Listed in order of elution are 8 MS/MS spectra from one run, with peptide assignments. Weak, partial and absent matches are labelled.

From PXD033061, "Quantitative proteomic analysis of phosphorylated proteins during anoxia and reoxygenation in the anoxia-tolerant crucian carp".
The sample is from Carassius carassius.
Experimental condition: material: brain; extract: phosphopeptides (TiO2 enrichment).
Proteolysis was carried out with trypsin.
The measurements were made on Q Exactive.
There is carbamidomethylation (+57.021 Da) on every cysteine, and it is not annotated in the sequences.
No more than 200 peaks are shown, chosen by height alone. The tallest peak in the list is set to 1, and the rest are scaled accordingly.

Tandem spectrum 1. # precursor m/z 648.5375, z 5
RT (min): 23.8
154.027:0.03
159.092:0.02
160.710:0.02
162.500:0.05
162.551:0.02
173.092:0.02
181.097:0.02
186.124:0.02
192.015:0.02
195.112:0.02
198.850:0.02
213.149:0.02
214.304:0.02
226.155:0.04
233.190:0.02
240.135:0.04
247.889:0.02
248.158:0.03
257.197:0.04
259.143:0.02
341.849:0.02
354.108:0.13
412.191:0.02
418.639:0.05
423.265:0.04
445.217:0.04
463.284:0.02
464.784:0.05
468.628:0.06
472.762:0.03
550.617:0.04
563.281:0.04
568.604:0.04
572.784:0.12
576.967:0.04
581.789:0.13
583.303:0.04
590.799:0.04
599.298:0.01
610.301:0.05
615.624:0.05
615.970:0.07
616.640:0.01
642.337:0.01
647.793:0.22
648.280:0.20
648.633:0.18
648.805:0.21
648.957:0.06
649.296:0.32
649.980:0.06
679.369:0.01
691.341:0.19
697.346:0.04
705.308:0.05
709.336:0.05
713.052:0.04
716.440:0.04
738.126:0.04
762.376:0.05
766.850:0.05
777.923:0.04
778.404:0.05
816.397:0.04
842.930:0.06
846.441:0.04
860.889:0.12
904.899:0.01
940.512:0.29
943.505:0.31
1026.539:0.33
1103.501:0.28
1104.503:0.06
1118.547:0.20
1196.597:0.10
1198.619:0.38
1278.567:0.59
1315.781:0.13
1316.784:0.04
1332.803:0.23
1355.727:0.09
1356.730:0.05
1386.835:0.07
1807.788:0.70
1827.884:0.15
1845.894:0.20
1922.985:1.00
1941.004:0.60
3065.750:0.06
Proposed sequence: KKPKPEVKPTQAVSSTDGKEPDEAGAWETK
Match confidence: probable
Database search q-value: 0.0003; Order not fixed by the main ion series: P3-A12, S15-T16, G18-E20, P21-E23, G25-A26, W27-E28, T29-K30
Fragment ions: 159.092 imm(W), 248.158 y2, 257.197 b2, 563.281 y4, 691.341 y6, 709.336 y13²⁺, 716.440 b13²⁺, 762.376 y7, 766.850 y14²⁺, 860.889 y16²⁺, 1103.501 y10, 1104.503 y10 isotope, 1315.781 b12-NH3, 1316.784 b12-NH3 isotope, 1332.803 b12, 1807.788 y17

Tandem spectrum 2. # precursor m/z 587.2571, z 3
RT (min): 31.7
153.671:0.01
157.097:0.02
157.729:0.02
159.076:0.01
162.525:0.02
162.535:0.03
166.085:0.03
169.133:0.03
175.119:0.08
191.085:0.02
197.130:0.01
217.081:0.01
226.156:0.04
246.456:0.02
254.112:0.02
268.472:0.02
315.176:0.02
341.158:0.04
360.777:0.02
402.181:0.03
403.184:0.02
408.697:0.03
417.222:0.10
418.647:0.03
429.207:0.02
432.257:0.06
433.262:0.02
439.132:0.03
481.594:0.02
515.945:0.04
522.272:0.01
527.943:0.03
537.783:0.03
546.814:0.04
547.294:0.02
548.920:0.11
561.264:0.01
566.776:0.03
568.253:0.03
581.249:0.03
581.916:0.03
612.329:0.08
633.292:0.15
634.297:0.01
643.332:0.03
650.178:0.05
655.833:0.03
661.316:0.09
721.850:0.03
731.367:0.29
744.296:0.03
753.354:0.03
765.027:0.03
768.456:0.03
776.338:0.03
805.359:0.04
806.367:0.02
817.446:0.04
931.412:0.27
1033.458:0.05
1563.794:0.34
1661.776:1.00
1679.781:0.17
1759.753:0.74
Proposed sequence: DRS(+79.97)PLRGS(+79.97)PSDSGLR
Match confidence: probable
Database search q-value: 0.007; Order not fixed by the main ion series: D1-S3, P4-R6, G7-S8, P9-D11, S12-L14
Fragment ions: 175.119 y1, 341.158 b3-H3PO4, 429.207 y9-H3PO4²⁺, 432.257 y4, 433.262 y4 isotope, 439.132 b3, 581.249 precursor-H2O³⁺, 612.329 y12-H3PO4²⁺, 661.316 y12²⁺, 731.367 y7, 805.359 b6, 806.367 b6 isotope, 931.412 b8-H3PO4, 1759.753 precursor

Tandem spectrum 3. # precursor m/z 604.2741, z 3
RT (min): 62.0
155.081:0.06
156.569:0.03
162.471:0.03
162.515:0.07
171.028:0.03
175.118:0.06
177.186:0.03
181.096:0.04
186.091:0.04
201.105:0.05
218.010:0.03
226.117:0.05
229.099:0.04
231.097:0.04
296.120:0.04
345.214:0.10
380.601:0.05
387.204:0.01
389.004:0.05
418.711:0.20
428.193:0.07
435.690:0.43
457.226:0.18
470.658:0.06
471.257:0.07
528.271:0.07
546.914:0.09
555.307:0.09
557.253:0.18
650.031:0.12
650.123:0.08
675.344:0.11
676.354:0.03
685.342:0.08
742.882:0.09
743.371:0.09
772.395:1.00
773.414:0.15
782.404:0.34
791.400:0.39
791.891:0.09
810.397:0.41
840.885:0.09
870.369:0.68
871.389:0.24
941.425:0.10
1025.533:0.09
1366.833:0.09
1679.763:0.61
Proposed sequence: MPSEDKGPVPGFGS(+79.97)PTK
Match confidence: probable
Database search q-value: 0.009; Order not fixed by the main ion series: S3-V9, P10-S14, P15-K17
Fragment ions: 155.081 int. GP, 201.105 a2, 229.099 b2, 345.214 y3, 435.690 y8²⁺, 471.257 y5-H3PO4, 557.253 int. PSEDK, 675.344 y7-H3PO4, 676.354 y7-H3PO4 isotope, 742.882 y15-H3PO4²⁺, 772.395 y8-H3PO4, 791.400 y16-H3PO4²⁺, 870.369 y8, 941.425 b9, 1025.533 y11-H3PO4, 1679.763 y16

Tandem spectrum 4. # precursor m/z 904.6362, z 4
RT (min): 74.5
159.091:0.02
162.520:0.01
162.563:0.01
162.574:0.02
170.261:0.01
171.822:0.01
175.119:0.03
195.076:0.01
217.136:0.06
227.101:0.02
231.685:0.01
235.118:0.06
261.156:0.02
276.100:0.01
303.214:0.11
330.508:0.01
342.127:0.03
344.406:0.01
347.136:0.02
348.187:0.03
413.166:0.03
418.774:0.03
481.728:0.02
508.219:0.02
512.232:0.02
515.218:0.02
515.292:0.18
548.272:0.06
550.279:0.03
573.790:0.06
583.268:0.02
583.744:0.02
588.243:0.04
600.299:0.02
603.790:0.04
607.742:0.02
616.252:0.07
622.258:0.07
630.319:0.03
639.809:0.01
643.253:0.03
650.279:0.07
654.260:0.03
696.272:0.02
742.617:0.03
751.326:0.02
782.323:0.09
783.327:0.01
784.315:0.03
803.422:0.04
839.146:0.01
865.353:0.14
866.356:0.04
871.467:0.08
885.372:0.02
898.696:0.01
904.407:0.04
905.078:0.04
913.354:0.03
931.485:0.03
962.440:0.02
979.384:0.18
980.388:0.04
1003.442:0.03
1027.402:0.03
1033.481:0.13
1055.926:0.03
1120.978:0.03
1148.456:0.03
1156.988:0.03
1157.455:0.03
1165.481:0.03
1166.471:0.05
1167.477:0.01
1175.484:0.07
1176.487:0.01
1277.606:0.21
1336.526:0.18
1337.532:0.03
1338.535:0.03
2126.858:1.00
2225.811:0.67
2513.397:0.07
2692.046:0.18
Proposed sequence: MLPHAPGVQM(+15.99)QAIPEDAVQEDS(+79.97)GDEEDDPDKR
Match confidence: probable
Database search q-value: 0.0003; Order not fixed by the main ion series: M1-A5, P6-V8, M10-Q11, P14-S22, G23-D24, E25-D27, P29-D30
Fragment ions: 175.119 y1, 217.136 a2, 303.214 y2, 342.127 int. PED, 347.136 int. M(+15.99)QA, 413.166 int. PEDA, 512.232 int. PEDAV, 515.292 y4, 550.279 b5, 588.243 y10²⁺, 603.790 b11²⁺, 630.319 y5, 742.617 y19³⁺, 803.422 b8, 931.485 b9, 1003.442 y8, 1120.978 y20-H3PO4²⁺, 1157.455 y10-H2O, 1175.484 y10, 1176.487 y10 isotope, 1277.606 b12, 2225.811 y19

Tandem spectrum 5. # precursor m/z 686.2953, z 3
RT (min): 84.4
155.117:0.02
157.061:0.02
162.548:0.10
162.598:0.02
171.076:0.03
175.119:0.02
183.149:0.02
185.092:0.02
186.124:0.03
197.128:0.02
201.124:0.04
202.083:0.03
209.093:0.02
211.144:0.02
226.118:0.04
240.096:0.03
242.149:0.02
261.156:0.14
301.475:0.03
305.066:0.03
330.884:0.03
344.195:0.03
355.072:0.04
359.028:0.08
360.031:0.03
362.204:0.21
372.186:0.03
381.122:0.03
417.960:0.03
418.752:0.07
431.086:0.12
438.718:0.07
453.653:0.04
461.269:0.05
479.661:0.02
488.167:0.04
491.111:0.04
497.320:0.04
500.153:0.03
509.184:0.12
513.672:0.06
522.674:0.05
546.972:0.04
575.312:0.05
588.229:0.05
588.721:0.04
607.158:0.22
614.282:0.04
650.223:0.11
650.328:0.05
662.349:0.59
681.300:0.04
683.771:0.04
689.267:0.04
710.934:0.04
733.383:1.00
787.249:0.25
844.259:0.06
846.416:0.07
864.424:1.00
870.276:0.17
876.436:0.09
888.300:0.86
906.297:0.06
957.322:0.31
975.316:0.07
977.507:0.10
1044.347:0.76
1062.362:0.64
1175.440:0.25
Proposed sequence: (+42.01)-MEHS(+79.97)PTTSSLMASNVTNK
Match confidence: secure
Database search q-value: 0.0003; Order not fixed by the main ion series: M1-S4, P5-T7, N17-K18
Fragment ions: 201.124 int. SL, 202.083 int. SN, 261.156 y2, 305.066 int. HS(+79.97), 344.195 y3-H2O, 362.204 y3, 372.186 int. ASNV, 453.653 b7²⁺, 461.269 y4, 488.167 b8-H2O²⁺, 509.184 b4-H3PO4, 575.312 y5, 588.229 b10-H2O²⁺, 607.158 b4, 662.349 y6, 689.267 b12-H2O²⁺, 733.383 y7, 787.249 b6-H2O, 846.416 y8-H2O, 864.424 y8, 888.300 b7-H2O, 906.297 b7, 975.316 b8-H2O, 977.507 y9, 1062.362 b9-H2O, 1175.440 b10-H2O

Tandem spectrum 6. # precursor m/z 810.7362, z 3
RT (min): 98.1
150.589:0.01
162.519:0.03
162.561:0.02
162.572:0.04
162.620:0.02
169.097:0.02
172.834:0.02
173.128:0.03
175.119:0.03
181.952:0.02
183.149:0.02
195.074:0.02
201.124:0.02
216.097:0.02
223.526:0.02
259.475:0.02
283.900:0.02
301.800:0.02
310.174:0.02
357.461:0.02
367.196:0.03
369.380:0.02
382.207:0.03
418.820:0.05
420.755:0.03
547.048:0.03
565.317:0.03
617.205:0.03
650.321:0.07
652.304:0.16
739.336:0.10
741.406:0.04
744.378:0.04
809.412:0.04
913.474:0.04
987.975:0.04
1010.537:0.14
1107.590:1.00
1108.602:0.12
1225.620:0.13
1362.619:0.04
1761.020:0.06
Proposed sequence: SIATGKQPS(+79.97)MEIPPTAPPQPFR
Match confidence: uncertain
Close rivals: SIAT(+79.97)GKQPSMEIPPTAPPQPFR, outside chance; S(+79.97)IATGKQPSMEIPPTAPPQPFR, outside chance
Fragment ions (top candidate): 169.097 int. AP, 173.128 a2, 175.119 y1, 201.124 b2, 367.196 int. PPTA, 741.406 y6, 913.474 y8, 1010.537 y9, 1107.590 y10, 1108.602 y10 isotope, 1225.620 b12-H3PO4

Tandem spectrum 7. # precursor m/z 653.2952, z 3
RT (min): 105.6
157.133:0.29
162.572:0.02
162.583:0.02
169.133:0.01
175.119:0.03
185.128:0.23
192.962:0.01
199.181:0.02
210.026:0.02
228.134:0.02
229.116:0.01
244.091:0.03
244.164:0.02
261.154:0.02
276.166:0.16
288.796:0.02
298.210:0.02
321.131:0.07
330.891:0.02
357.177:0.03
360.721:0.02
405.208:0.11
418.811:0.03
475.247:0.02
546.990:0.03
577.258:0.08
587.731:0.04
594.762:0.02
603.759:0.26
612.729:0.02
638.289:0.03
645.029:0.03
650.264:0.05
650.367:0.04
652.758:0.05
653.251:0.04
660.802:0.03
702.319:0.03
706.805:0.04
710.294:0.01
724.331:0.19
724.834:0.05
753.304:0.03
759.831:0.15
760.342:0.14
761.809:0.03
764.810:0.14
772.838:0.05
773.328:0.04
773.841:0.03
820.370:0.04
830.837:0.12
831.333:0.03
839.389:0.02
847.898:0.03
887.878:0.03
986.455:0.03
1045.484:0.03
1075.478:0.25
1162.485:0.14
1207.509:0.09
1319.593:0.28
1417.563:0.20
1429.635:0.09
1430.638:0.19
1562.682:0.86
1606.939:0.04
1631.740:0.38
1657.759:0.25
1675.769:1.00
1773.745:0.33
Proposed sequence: ALLDQLMGTS(+79.97)RDGDETR
Match confidence: favoured
Close rivals: ALLDQLMGT(+79.97)SRDGDETR, outside chance
Fragment ions (top candidate): 157.133 a2, 175.119 y1, 185.128 b2, 229.116 int. LD, 244.091 int. DQ, 276.166 y2, 298.210 b3, 357.177 int. LDQ, 405.208 y3, 577.258 y5, 603.759 y11-H3PO4²⁺, 724.331 y13-H3PO4²⁺, 724.834 y13-H3PO4²⁺ isotope, 764.810 y13-NH3²⁺, 773.328 y13²⁺, 830.837 y14²⁺, 831.333 y14²⁺ isotope, 1075.478 y10-H3PO4, 1319.593 y12-H3PO4, 1417.563 y12, 1562.682 y14-H3PO4, 1675.769 y15-H3PO4, 1773.745 y15

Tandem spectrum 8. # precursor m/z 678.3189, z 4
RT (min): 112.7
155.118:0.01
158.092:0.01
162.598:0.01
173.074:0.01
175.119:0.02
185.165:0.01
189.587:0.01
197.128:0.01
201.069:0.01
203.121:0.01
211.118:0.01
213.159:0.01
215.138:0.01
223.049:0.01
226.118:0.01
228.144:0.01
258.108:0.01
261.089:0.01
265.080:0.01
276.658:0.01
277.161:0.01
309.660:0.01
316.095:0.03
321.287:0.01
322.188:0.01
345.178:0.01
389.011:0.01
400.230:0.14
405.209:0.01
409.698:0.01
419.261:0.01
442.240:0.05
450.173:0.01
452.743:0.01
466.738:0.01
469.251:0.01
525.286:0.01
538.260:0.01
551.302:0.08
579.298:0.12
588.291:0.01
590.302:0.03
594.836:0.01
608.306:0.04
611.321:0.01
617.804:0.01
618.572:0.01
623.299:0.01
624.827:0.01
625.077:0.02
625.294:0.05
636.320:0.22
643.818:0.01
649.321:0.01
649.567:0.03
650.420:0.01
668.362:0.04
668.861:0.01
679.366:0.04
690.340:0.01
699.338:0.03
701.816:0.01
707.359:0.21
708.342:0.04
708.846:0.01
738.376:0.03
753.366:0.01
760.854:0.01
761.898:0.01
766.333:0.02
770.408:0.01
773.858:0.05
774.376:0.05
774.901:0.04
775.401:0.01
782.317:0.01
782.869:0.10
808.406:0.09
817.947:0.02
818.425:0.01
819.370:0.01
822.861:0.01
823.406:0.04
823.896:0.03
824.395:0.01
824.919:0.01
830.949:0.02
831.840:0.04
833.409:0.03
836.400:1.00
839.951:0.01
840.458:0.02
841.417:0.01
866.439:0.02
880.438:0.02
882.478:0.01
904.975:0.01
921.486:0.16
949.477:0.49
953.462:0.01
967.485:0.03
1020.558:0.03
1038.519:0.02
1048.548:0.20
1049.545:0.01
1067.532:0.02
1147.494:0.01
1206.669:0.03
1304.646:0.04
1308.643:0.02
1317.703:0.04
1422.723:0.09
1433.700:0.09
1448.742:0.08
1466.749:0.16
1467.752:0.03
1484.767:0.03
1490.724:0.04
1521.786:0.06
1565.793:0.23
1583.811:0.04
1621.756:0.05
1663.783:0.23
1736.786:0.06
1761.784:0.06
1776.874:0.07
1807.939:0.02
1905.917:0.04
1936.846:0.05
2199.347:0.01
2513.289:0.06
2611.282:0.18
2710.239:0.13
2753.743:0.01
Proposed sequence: ARVDHGAEIVMEALRLS(+79.97)GGTS(+79.97)PQR
Match confidence: probable
Close rivals: ARVDHGAEIVMEALRLS(+79.97)GGT(+79.97)SPQR, outside chance
Order not fixed by the main ion series: A1-R2, V3-D4, L14-S17, G18-S21, P22-Q23
Fragment ions (top candidate): 158.092 y1-NH3, 175.119 y1, 185.165 int. IV-CO, 211.118 b2-NH3, 213.159 int. IV, 226.118 int. PQ, 228.144 b2, 258.108 int. GAE, 261.089 int. ME, 309.660 b6-H2O²⁺, 345.178 b7-H2O²⁺, 400.230 y3, 409.698 b8-H2O²⁺, 442.240 b4, 466.738 b9-NH3²⁺, 469.251 y4-H3PO4, 551.302 a5, 579.298 b5, 590.302 b11²⁺, 636.320 b6, 679.366 a7, 690.340 b13²⁺, 701.816 y12²⁺, 707.359 b7, 738.376 b14-NH3²⁺, 766.333 y13²⁺, 782.317 y7, 782.869 y14-H3PO4²⁺, 808.406 a8, 819.370 b8-NH3, 822.861 y14-H2O²⁺, 836.400 b8, 921.486 a9, 949.477 b9, 953.462 y17-H3PO4²⁺, 1020.558 a10, 1048.548 b10, 1049.545 b10 isotope, 1147.494 b21-NH3²⁺, 1304.646 y12-H3PO4, 1308.643 b12, 1433.700 y13-H3PO4, 1663.783 y15-H3PO4, 1761.784 y15, 1776.874 y16-H3PO4, 1905.917 y17-H3PO4, 2710.239 precursor